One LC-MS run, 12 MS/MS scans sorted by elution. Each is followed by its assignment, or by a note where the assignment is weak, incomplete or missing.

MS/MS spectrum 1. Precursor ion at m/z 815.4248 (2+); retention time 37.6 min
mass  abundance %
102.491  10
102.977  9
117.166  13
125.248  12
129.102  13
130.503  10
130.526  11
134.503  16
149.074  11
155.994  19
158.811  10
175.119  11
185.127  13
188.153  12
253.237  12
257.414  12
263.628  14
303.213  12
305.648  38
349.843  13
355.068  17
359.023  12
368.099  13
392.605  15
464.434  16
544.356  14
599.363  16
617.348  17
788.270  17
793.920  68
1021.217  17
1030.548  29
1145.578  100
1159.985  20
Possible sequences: {"IAEK[Acetyl]DEEIDQLKR picked at isotope +1": "99%"}
Formula: C69H117N19O26
Stretches of unproven order: I1-A2, E3-K4, E6-D9, Q10-L11
Explained peaks:
1145.578	y9
1030.548	y8
544.356	y4
185.127	b2
303.213	y2
175.119	y1

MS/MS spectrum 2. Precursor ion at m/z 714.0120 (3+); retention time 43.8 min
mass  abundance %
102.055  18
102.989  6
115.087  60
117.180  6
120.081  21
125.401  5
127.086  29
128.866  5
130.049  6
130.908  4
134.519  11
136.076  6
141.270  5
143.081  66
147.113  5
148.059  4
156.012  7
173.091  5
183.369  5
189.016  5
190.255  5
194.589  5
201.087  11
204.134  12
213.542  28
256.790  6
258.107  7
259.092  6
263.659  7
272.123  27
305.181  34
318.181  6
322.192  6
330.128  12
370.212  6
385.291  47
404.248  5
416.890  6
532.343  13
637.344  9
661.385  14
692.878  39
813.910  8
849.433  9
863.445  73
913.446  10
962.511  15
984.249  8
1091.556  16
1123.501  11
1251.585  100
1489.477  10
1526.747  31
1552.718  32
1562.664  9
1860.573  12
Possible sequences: {"AAEQ[Deamidated]AVFK[Acetyl]C[Carbamidomethyl]EVSDEKVTGK picked at isotope +1": "80%", "AAEQAVFK[Acetyl]C[Carbamidomethyl]EVSDEKVTGK picked at isotope +2": "10%"}
Species: Mus musculus
Explained peaks, taking the likeliest candidate:
1251.585	y11
863.445	y8
143.081	b2
115.087	a2
305.181	y3
272.123	b3
120.081	imm. F
102.055	imm. E
1091.556	y10
962.511	y9
661.385	y6
532.343	y5
330.128	int. AEQ[Deamidated]
204.134	y2
201.087	int. AE
318.181	int. FK[Acetyl]
259.092	int. EQ[Deamidated]
322.192	y6-H2O++
404.248	y4
147.113	y1
173.091	int. AE-CO

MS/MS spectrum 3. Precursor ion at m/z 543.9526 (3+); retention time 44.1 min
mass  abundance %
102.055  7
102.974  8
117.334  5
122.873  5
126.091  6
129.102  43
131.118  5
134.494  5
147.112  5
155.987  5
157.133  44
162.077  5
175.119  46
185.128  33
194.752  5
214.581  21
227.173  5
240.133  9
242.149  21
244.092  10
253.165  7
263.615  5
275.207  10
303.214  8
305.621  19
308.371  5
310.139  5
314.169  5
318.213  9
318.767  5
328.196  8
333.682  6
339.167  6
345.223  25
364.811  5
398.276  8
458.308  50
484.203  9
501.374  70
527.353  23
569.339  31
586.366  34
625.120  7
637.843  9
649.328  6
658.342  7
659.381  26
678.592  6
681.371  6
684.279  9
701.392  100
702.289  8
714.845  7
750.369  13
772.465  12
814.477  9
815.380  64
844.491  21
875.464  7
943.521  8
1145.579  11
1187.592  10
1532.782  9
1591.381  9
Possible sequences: {"IAEKDEEIDQLK[Acetyl]R picked at isotope +1": "99%"}
Formula: C69H117N19O26
Stretches of unproven order: I1-A2, D5-E6
Explained peaks:
701.392	y5
815.380	b7
458.308	y3
175.119	y1
157.133	a2
586.366	y4
185.128	b2
569.339	y4-NH3
345.223	y2
242.149	int. QL
1187.592	y9
244.092	int. DQ
814.477	y6
943.521	y7
328.196	y2-NH3
658.342	y10++
102.055	imm. E
126.091	imm. K(ac)-NH3
314.169	b3

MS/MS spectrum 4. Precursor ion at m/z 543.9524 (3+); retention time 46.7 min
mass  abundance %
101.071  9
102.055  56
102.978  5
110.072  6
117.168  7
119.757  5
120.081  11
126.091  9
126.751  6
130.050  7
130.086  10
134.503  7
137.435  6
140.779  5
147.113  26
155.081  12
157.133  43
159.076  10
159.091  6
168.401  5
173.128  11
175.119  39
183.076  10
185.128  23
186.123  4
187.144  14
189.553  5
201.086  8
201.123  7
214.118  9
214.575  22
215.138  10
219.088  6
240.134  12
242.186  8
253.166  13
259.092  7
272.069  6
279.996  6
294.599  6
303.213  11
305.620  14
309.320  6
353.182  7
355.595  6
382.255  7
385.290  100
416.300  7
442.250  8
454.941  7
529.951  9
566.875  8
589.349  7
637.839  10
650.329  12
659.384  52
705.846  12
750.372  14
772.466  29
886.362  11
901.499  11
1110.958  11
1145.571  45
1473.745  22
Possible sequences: {"IAEK[Acetyl]DEEIDQLKR picked at isotope +1": "99%"}
Formula: C69H117N19O26
Stretches of unproven order: I1-A2, E3-K4, D5-E6, D9-Q10
Explained peaks:
102.055	imm. E
659.384	y5
1145.571	y9
157.133	a2
175.119	y1
772.466	y6
185.128	b2
901.499	y7
303.213	y2
101.071	imm. Q
126.091	imm. K(ac)-NH3
442.250	y7-H2O++
416.300	y3

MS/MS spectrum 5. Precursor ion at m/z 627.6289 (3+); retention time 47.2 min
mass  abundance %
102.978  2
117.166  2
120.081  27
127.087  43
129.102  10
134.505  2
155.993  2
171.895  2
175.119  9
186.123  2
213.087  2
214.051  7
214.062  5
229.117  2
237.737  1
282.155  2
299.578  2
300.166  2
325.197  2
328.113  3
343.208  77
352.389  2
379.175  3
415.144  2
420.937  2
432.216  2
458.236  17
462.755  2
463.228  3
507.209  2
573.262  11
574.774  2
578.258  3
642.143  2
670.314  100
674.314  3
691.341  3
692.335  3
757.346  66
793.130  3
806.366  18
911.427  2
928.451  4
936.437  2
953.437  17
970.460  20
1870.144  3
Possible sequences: {"NGKYDLDFK[Acetyl]SPDDPAR picked at isotope +1": "99%"}
Formula: C82H122N22O29
Species: Mus musculus
Stretches of unproven order: N1-K3, P14-A15
Explained peaks:
670.314	y6
343.208	y3
757.346	y7
120.081	imm. F
806.366	b7
458.236	y4
953.437	b8
573.262	y5
175.119	y1
463.228	b4
691.341	b6
578.258	b5
674.314	b6-NH3
379.175	y7++
328.113	int. PDD
186.123	int. GK
507.209	int. YDLD
415.144	int. SPDD
300.166	b3
282.155	b3-H2O
325.197	y3-H2O
213.087	int. PD
229.117	int. DL

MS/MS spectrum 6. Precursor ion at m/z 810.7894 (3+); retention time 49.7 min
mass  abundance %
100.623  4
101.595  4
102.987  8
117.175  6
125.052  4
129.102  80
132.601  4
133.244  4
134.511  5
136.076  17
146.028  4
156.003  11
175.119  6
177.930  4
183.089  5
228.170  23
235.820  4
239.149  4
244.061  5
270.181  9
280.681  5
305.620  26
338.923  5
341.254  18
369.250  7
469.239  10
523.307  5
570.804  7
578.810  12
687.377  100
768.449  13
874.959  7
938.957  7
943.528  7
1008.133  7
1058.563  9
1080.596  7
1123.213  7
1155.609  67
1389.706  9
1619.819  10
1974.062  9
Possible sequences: {"VKIVTVK[Acetyl]TQAYPDQKPGTSGLR picked at isotope +2": "85%"}
Formula: C108H182N30O33
Species: Mus musculus
Stretches of unproven order: V1-K2, V4-Q9, A10-Y11, Q14-K15, P16-L21
Explained peaks:
687.377	y7
1155.609	y11
228.170	b2
341.254	b3
136.076	imm. Y
469.239	int. PDQK
1389.706	y13
270.181	int. VK[Acetyl]
1058.563	y10
943.528	y9
175.119	y1

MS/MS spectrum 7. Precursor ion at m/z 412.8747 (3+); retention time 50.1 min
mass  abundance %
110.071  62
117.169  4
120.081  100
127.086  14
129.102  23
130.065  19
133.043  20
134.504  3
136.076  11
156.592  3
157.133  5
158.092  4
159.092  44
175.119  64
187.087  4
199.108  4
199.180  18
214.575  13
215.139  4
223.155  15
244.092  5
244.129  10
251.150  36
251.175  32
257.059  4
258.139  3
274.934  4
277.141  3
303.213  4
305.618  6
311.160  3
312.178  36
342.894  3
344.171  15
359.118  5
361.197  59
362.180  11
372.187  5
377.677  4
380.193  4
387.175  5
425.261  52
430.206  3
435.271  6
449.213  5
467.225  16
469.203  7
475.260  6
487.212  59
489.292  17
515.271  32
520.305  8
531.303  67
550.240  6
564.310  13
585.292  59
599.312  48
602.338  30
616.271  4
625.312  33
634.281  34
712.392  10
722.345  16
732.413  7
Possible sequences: {"KDGADFAK[Acetyl]WR picked at isotope +1": "99%"}
Formula: C56H82N16O16
Stretches of unproven order: K1-D2, G3-A4
Explained peaks:
120.081	imm. F
531.303	y3
175.119	y1
361.197	y2
487.212	b5
159.092	imm. W
634.281	b6
602.338	y4
344.171	y2-NH3
244.129	b2
469.203	b5-H2O
372.187	b4
359.118	int. DGAD
244.092	int. DGA
616.271	b6-H2O
158.092	y1-NH3

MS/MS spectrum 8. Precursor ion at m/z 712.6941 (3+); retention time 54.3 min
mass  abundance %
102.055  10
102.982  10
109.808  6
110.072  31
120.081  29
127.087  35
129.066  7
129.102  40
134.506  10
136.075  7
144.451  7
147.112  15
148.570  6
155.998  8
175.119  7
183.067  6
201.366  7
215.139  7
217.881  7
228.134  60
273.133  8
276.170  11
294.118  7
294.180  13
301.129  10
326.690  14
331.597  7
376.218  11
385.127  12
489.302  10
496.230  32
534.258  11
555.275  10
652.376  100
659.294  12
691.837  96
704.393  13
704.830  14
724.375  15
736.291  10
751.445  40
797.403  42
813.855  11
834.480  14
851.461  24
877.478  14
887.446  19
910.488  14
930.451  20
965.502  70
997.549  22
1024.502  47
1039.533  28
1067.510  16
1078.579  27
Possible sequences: {"VQEK[Acetyl]C[Carbamidomethyl]QLEINFNTLQTK picked at isotope +1": "90%", "VQEK[Acetyl]C[Carbamidomethyl]Q[Deamidated]LEINFNTLQTK": "10%"}
Formula: C92H151N25O31S
Stretches of unproven order: V1-Q2, E3-E8, N12-T13, Q15-T16
Explained peaks, taking the likeliest candidate:
965.502	y8
228.134	b2
129.102	y1-H2O
120.081	imm. F
1078.579	y9
851.461	y7
147.112	y1
704.393	y6
376.218	y3
489.302	y4
102.055	imm. E

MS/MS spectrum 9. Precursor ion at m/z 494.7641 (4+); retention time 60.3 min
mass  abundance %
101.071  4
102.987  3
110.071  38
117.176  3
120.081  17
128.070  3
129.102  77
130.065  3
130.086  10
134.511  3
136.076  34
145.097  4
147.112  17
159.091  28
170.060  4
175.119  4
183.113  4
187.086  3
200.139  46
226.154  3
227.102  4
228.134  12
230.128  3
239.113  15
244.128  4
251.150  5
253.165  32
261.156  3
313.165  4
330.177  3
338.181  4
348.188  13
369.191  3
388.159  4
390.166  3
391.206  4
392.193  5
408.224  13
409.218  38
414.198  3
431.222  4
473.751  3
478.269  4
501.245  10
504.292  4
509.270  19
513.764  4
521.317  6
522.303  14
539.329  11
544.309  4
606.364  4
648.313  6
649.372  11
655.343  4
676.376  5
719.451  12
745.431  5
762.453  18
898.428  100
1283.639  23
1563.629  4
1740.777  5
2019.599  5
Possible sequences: {"HTVALK[Acetyl]WAKPEYTGGFK picked at isotope +1": "99%"}
Formula: C94H139N23O24
Species: Mus musculus
Stretches of unproven order: H1-T2, W7-A8, P10-Y12, G14-F16
Explained peaks:
898.428	y8
129.102	y1-H2O
200.139	int. AK
110.071	imm. H
409.218	b4
136.076	imm. Y
159.091	imm. W
1283.639	y11
509.270	y5
147.112	y1
120.081	imm. F
239.113	b2
522.303	b5
408.224	y4
130.086	y1-NH3
338.181	b3
504.292	b5-H2O
513.764	y9++
391.206	b4-H2O
227.102	int. PE
226.154	int. KP
390.166	int. PEY

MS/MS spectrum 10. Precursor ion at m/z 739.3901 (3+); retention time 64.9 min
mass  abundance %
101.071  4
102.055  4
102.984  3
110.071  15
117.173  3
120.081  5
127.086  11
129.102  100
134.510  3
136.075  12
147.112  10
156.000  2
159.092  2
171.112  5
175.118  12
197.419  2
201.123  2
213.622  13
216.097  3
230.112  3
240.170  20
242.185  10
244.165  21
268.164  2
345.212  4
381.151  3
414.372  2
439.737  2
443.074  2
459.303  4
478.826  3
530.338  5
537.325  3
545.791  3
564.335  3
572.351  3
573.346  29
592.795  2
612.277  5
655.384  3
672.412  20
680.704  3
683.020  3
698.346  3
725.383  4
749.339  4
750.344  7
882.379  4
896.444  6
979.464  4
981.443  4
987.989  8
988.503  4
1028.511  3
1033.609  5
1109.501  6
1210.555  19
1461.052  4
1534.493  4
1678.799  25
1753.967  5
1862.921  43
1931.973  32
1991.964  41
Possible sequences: {"LK[Acetyl]GEMMDLQHGSLFLKTPK picked at isotope +1": "25%", "LKGEMMDLQHGSLFLK[Acetyl]TPK picked at isotope +1": "20%"}
Explained peaks, taking the likeliest candidate:
129.102	y1-H2O
1931.973	y17
244.165	y2
110.071	imm. H
147.112	y1
120.081	imm. F
171.112	b3++
102.055	imm. E
345.212	y3
101.071	imm. Q
564.335	y10++

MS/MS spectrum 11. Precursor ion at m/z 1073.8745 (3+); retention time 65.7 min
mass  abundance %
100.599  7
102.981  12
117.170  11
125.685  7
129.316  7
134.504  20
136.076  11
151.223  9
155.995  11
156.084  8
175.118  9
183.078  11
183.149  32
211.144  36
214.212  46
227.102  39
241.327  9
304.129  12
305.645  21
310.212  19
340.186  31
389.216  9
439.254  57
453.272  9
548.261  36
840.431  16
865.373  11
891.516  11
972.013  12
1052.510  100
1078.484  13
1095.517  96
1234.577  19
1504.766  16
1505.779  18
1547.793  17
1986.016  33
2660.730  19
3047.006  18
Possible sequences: unknown

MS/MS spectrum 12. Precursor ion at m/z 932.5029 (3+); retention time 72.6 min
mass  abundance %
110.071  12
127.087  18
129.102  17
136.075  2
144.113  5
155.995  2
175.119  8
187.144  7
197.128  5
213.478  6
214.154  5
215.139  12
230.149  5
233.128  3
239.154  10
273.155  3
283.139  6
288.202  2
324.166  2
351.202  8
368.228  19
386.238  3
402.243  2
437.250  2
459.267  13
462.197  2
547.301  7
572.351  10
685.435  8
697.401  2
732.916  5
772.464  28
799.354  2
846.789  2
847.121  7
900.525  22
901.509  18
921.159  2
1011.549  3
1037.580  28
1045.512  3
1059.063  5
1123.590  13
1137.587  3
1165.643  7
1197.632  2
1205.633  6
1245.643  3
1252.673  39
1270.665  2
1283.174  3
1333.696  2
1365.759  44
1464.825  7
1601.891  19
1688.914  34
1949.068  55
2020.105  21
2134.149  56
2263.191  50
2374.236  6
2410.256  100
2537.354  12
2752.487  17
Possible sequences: {"ITK[Acetyl]FENAFLSHVISQHQSLLGNIR picked at isotope +1": "99%"}
Formula: C126H200N36O36
Species: Mus musculus
Stretches of unproven order: I1-T2
Explained peaks:
2410.256	y21
2134.149	y19
1949.068	y17
2263.191	y20
1365.759	y12
1252.673	y11
1688.914	y15
772.464	y7
1037.580	y9
900.525	y8
2020.105	y18
1601.891	y14
901.509	y16++
459.267	y4
1123.590	y20-NH3++
215.139	b2
110.071	imm. H
572.351	y5
175.119	y1
685.435	y6
187.144	a2
1165.643	y10
1464.825	y13
1205.633	y21++
197.128	b2-H2O
732.916	y13++
1059.063	y19-NH3++
1245.643	b22-NH3++
324.166	int. SHV
288.202	y2
437.250	int. LSHV
462.197	int. FENA
402.243	y3

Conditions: Biological source: Mus musculus. The study asks how reduced PABPN1 levels cause muscle wasting by comparing proteome and acetylome of mouse muscles expressing shRNA against PABPN1 with control muscles. Acetylated peptides were enriched with anti-acetyl-lysine beads and analysed alongside total proteomes. Sample conditions: genotype: PABPN1 knockdown (shRNA); extract: acetyl-lysine peptide enrichment. The sample was digested using trypsin. The measurements were made on Q Exactive.